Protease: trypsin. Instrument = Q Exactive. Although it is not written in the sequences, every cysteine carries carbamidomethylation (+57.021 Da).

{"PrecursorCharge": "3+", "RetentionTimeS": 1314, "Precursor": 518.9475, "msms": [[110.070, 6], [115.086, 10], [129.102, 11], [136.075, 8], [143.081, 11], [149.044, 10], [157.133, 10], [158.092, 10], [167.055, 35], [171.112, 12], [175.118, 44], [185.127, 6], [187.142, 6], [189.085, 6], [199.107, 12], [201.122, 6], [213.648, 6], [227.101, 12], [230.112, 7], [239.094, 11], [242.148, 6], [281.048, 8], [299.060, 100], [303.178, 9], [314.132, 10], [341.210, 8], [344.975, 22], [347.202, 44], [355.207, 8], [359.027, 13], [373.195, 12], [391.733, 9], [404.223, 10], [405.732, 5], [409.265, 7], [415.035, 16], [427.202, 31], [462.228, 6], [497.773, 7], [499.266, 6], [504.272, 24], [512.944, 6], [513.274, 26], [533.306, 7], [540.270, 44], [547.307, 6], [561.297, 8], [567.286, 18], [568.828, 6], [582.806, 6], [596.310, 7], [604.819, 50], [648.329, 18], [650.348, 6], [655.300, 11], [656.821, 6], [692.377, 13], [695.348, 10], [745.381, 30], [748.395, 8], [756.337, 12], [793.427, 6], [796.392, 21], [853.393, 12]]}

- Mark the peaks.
  604.819: b_11^2+, 175.118: y_1, 347.202: y_3, 745.381: y_7, 513.274: prec-17^3+, 648.329: y_6, 692.377: b_6-17, 373.195: y_7^2+, 158.092: y_1-17, 561.297: y_5, 355.207: b_6^2+, 497.773: b_9^2+, 409.265: b_3-17, 596.310: b_11-17^2+, 213.648: b_3^2+, 547.307: b_10^2+, 793.427: b_7-17, 462.228: y_4, 512.944: prec-18^3+, 405.732: b_7^2+

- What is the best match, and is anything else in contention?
  RLRPGETPSVDTAR (confidence 0.99)
Likely interfering peptide: AAVTQYATGR, 2+, precursor 519.27. Ions: 143.081: b_2, 242.148: b_3, 404.223: y_4, 567.286: y_5, 695.348: y_6, 796.392: y_7